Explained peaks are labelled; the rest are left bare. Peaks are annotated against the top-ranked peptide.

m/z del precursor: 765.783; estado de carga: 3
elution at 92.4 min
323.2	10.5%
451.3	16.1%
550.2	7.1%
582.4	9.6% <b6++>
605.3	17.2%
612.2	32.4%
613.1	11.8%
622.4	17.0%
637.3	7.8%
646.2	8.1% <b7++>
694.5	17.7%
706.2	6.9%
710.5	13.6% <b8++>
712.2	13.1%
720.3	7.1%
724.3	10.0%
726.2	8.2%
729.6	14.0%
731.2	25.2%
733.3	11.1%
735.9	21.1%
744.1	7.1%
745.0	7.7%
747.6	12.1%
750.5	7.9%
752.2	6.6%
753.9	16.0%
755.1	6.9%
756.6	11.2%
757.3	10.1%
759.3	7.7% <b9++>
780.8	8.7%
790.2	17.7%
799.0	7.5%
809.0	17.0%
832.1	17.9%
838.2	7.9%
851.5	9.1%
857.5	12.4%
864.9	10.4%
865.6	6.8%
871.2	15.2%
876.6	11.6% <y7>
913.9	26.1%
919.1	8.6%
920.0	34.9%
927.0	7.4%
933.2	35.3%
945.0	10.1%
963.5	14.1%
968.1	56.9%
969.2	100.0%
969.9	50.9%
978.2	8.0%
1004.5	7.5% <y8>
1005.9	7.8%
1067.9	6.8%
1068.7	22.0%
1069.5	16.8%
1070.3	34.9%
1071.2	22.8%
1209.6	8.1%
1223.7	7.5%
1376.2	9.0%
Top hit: (+304.21)-K(+304.21)AVQGAQQPSLYQIR
Confidence: 90%
Elemental formula: C90[13C]14H173N25[15N]4O28 | Intensity explained: 6% | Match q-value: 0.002 | From protein: Protein flightless-1 homolog (FLII, Q13045) | Position in protein: 1046-1060 | Protein's organism: Homo sapiens | Precursor neutral mass: 2294.327 Da | Residues whose order the peaks leave open: K1-A6, S10-R15

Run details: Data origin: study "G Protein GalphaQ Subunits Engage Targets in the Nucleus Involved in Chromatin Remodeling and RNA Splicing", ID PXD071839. Taxon: Homo sapiens. Experimental condition: strain: HEK293A; material: cells; extract: streptavidin pulldown of biotinylated proteins; multiplexed conditions: Galphaq(Q209L)-TurboID, Galphaq(wild type)-TurboID, TurboID-CaaX control. Cleavage enzyme: trypsin. Spectra from Orbitrap Fusion, fragmentation method CID. Fragment tolerance: 0.5 m/z.